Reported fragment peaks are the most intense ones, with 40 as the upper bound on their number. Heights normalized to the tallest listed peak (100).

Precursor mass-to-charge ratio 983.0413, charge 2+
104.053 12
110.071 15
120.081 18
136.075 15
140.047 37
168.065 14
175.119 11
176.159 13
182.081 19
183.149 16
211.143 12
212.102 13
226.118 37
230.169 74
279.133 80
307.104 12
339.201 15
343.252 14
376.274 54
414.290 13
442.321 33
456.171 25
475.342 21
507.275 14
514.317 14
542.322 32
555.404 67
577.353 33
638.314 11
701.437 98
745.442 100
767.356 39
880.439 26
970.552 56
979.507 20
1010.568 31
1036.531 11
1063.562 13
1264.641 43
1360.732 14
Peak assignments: M immonium (104.053) | Y immonium (136.075) | tag ion (230.169) | y(1) (376.274) | y(2) (475.342) | b(3) (507.275) | b(4) (638.314) | y(4) (701.437) | b(5) (767.356) | b(6) (880.439) | b(7) (979.507) | b(8) (1036.531) | b(10) (1264.641)
ID: [TMT6plex]-GGYMEIVGLDPEVK[TMT6plex]
P(correct): 0.99
Could also be: -
PTMs: a TMT 6/10/11-plex tag on the N-terminus and a TMT 6/10/11-plex tag on K14 | Monoisotopic mass: 1964.0694 Da | Mass error: -0.7 ppm | From protein: alanine transaminase (NEMVEDRAFT_v1g236165, A7T0S1) | Species: Nematostella vectensis | Order taken from the database: G1-Y3, L9-D10, P11-E12

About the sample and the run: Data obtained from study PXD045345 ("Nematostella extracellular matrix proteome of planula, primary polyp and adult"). The sample material stems from Nematostella vectensis. Experimental condition: material: decellularized mesoglea (extracellular matrix). Digest: trypsin. What were the spectra measured on? Q Exactive.